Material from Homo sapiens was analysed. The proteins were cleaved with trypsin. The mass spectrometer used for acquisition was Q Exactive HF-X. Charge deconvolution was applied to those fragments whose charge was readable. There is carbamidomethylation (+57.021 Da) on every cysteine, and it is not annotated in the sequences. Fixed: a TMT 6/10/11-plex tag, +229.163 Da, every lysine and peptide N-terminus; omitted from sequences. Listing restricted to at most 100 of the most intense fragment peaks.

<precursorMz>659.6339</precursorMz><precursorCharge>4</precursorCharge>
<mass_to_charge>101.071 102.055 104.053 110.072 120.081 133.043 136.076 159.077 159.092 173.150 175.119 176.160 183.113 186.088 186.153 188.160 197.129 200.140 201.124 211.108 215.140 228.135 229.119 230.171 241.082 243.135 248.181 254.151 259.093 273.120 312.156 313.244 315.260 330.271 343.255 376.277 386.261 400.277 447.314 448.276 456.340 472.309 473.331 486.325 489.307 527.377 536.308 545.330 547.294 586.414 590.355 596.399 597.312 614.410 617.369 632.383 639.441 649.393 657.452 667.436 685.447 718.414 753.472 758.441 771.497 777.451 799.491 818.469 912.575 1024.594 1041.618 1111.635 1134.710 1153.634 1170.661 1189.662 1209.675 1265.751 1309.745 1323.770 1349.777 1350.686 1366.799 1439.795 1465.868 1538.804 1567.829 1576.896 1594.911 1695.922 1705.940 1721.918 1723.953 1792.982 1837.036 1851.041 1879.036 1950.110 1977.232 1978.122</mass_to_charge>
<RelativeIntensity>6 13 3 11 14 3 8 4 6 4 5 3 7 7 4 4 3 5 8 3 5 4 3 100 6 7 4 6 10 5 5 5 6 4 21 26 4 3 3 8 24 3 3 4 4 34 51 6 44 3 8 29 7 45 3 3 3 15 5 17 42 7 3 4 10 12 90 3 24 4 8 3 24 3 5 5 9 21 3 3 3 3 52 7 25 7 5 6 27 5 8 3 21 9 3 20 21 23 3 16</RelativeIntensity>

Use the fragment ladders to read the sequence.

In neutral form, the 4+ precursor at m/z 659.6339 has a mass of 2634.506 Da.

Stepping through the y ions from the C-terminus, beginning from water plus a proton (19.018):
y1 376.277: +357.259 = K(+229.16)
y2 536.308: +160.031 = C(+57.02)
y3 649.393: +113.085 = L/I
y4 777.451: +128.058 = Q
y5 1134.710: +357.259 = K(+229.16)
y6 1265.751: +131.041 = M
y7 1366.799: +101.048 = T
y8 1465.868: +99.069 = V
y9 1594.911: +129.043 = E
y10 1723.953: +129.042 = E
y11 1837.036: +113.083 = L/I
The whole peptide (MH+) lies 798.48 above the last y ion, matching an open gap

b fragments, read from the N-terminus, starting with one proton (1.007):
b1 343.255: +342.248 = L/I with the terminal +229.16
b2 456.340: +113.085 = L/I
b3 527.377: +71.037 = A
b4 614.410: +87.033 = S
b5 685.447: +71.037 = A
b6 799.491: +114.044 = N
b7 912.575: +113.084 = L/I
b8 1041.618: +129.043 = E
b9 1170.661: +129.043 = E

Answer: the peptide is LLASANLEEVTMKQICK, with calculated mass 2634.506 Da. These steps cannot tell L from I.

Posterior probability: 99%
Fragment annotation:
376.277,y1
536.308,y2
649.393,y3
777.451,y4
1134.710,y5
1265.751,y6
1366.799,y7
1465.868,y8
1594.911,y9
1723.953,y10
1837.036,y11
343.255,b1
456.340,b2
527.377,b3
614.410,b4
685.447,b5
799.491,b6
912.575,b7
1041.618,b8
1170.661,b9
1349.777,y7-NH3
1576.896,y9-H2O
1705.940,y10-H2O
596.399,b4-H2O
667.436,b5-H2O
1024.594,b8-NH3
1153.634,b9-NH3
315.260,a1
586.414,a4
657.452,a5
771.497,a6
159.077,AS internal
183.113,VT-H2O internal
186.088,AN internal
200.140,NL-CO internal
201.124,VT internal
211.108,EV-H2O internal
215.140,LE-CO internal
228.135,NL internal
229.119,EV internal
241.082,EE-H2O internal
243.135,LE internal
259.093,EE internal
273.120,SAN internal
486.325,KQ internal
489.307,MK internal
590.355,TMK internal
617.369,MKQ internal
718.414,TMKQ internal
101.071,immonium Q
102.055,immonium E
104.053,immonium M
133.043,immonium C(cam)
230.171,intact tag